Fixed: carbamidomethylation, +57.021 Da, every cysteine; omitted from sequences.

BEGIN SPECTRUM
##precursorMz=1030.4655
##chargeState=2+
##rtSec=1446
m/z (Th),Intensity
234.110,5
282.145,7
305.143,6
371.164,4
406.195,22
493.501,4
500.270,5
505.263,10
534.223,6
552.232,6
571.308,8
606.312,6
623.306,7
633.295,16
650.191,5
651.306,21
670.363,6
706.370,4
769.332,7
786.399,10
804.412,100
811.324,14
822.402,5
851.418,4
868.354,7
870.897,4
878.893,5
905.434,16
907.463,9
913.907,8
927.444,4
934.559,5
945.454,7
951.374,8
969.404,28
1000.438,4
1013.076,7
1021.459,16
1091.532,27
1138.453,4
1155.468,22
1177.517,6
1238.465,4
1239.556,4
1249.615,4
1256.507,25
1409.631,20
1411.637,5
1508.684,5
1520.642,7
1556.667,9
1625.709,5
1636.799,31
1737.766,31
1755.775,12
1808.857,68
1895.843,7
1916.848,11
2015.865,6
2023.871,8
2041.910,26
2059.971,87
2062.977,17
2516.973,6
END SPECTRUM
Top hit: TYTDAVCGTGETPTTVTASQ (99%)
Mods: only the fixed ones | Chemical formula: C84H134N22O36S | Mass error: +5.5 ppm | Intensity explained: 51% | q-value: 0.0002 | Organism: Phytophthora nicotianae | Measured neutral mass: 2058.916 Da | Cleavage: one end was not made by the enzyme | Stretches of unproven order: T1-A5, G10-E11, P13-T14, S19-Q20
Ion assignments:
m/z 234.110: y2
m/z 305.143: y3
m/z 406.195: y4
m/z 505.263: y5
m/z 606.312: y6
m/z 804.412: y8
m/z 1091.532: y11
m/z 1249.615: y13
m/z 1409.631: y14
m/z 1508.684: y15
m/z 552.232: b5
m/z 651.306: b6
m/z 811.324: b7
m/z 868.354: b8
m/z 969.404: b9
m/z 1155.468: b11
m/z 1256.507: b12
m/z 1755.775: b17
m/z 786.399: y8-H2O
m/z 534.223: b5-H2O
m/z 633.295: b6-H2O
m/z 1737.766: b17-H2O
m/z 1895.843: b19-H2O
m/z 623.306: a6
m/z 1021.459: precursor-H2O²⁺
m/z 500.270: internal PTTVT
m/z 571.308: internal PTTVTA

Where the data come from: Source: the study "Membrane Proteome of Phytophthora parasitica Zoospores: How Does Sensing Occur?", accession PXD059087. The sample under study is from Phytophthora nicotianae. Sample details: material: zoospore cell body membrane fraction; time: zoospore stage; medium: V8 liquid medium, then 2% water agar for 7 days, zoospores released in water; extract: membrane-enriched (Mem-PER), SDS-PAGE gel band in-gel tryptic digest. The digesting enzyme was trypsin. Which instrument? timsTOF Pro.